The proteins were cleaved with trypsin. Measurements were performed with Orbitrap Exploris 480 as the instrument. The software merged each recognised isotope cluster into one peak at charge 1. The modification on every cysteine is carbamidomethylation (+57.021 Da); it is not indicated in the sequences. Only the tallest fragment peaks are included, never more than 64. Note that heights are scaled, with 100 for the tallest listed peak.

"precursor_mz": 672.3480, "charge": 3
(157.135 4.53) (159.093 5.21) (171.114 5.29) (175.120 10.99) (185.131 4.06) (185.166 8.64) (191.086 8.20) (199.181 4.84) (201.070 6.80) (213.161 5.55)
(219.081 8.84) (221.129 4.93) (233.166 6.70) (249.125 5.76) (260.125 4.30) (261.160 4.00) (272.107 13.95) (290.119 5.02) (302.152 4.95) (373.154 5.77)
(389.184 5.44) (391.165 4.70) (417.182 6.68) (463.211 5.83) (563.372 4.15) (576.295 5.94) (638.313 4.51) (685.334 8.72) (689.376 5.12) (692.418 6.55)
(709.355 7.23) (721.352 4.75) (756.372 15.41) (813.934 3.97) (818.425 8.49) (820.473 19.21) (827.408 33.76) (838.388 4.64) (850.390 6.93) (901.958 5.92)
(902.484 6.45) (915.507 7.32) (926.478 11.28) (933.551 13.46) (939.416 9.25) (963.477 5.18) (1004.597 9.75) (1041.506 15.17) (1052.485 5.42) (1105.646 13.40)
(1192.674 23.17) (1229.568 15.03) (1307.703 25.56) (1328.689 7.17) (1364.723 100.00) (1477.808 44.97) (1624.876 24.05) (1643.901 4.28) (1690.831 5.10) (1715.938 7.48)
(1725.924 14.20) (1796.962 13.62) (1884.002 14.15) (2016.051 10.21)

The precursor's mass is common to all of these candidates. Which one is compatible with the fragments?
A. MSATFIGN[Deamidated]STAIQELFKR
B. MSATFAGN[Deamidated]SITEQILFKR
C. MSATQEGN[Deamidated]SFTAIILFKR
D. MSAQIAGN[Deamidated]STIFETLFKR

Best fit: A
Matching the b and y ions to the spectrum gives 18 for A, 11 for B, 9 for C and 7 for D.

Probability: 0.98
Peak labels: y_12 = 1364.723, y_13 = 1477.808, y_11 = 1307.703, y_14 = 1624.876, y_10 = 1192.674, y_6 = 820.473, y_15 = 1725.924, y_17 = 1884.002, b_3-H2O = 272.107, y_16 = 1796.962, y_7 = 933.551, y_9 = 1105.646, y_1 = 175.120, y_8 = 1004.597, b_2 = 219.081, a_2 = 191.086, b_2-H2O = 201.070, int. FI-CO = 233.166, y_5 = 692.418, b_4-H2O = 373.154, int. TF = 249.125, int. IG = 171.114, b_3 = 290.119, int. TF-CO = 221.129, b_4 = 391.165, int. AI-CO = 157.135, int. SAT = 260.125, y_4 = 563.372, int. AI = 185.131, int. FI = 261.160